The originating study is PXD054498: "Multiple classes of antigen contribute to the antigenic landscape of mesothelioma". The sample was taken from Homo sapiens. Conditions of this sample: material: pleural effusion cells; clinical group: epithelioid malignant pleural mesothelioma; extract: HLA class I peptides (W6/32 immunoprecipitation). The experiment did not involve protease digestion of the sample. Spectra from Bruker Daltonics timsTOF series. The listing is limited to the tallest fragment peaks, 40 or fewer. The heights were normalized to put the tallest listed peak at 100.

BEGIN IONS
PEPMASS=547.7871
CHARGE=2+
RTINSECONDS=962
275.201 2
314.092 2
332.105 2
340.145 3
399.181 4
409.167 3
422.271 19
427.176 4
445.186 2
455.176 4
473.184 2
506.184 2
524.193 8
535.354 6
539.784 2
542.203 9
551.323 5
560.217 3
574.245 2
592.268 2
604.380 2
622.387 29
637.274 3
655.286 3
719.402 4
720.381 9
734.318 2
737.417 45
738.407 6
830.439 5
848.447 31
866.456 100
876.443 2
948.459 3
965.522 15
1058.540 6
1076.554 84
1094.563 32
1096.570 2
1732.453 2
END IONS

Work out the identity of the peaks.
275.201 is y2 +KK, 422.271 is y3 +F, 535.354 is y4 +I, 622.387 is y5 +S, 737.417 is y6 +D, 866.456 is y7 +E, 965.522 is y8 +V, 473.184 is b4, 560.217 is b5 +S, 948.459 is b8 +IFK, 604.380 is y5-H2O, 719.402 is y6-H2O, 720.381 is y6-NH3, 848.447 is y7-H2O, 340.145 is b3-H2O, 455.176 is b4-H2O, 542.203 is b5-H2O, 655.286 is b6-H2O, 445.186 is a4, 1094.563 is prec, 314.092 is EDS-H2O internal, 332.105 is EDS internal

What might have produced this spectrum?
EVEDSIFKK
Assignment confidence: 99%

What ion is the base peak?
mz=866.456; ion=y7; description=the last 7 residues (EDSIFKK), charge 1+

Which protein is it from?
5'-3' exoribonuclease 2 (XRN2, Q9H0D6), residues 398 to 406.